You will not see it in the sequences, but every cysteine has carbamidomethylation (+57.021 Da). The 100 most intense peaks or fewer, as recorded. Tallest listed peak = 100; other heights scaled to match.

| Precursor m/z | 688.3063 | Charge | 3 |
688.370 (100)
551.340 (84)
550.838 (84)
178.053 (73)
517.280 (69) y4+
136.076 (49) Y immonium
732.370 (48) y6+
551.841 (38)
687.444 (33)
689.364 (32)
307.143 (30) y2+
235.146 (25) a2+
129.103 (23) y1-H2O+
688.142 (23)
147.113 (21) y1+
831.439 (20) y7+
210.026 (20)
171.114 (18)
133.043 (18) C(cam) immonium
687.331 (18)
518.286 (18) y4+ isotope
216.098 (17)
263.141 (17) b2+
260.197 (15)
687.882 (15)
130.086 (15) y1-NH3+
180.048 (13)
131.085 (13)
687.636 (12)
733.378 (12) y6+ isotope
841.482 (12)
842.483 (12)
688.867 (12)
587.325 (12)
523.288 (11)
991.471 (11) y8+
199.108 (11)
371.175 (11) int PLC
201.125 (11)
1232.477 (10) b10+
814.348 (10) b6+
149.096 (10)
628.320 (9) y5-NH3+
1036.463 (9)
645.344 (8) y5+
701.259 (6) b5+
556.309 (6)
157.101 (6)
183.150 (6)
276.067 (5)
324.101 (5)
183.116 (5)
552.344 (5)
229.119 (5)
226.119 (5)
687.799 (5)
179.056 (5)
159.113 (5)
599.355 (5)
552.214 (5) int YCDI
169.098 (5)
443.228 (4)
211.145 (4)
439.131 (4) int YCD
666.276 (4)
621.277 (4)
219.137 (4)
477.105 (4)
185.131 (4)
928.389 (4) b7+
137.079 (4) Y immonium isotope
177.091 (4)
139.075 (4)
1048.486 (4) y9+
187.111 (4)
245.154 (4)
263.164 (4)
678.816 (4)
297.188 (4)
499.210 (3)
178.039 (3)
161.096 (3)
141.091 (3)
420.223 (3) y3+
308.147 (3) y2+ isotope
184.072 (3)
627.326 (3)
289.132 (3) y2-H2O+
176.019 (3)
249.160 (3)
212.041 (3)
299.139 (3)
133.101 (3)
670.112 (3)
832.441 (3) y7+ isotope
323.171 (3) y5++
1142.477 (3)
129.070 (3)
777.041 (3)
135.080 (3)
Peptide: VYYCDINSGCVSQPLCK (prob. 99%)
PTMs: only the fixed ones
Molecular formula: C87H135N23O29S3
Calculated monoisotopic mass: 2061.8958 Da
Bonds covered: 13 of 16
Protein: Protein psiI (psiI, Q54I92)
Location: 393-409

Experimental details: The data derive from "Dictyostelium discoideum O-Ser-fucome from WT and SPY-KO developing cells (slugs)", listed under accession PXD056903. The sample comes from Dictyostelium discoideum. Conditions of this sample: strain: AX3; genotype: wild type; treatment: immunoprecipitation with anti-O-Ser-fucose antibody; extract: anti-FOS immunoprecipitate. Digestion protease: trypsin. MS/MS on Q Exactive Plus, fragmentation by HCD.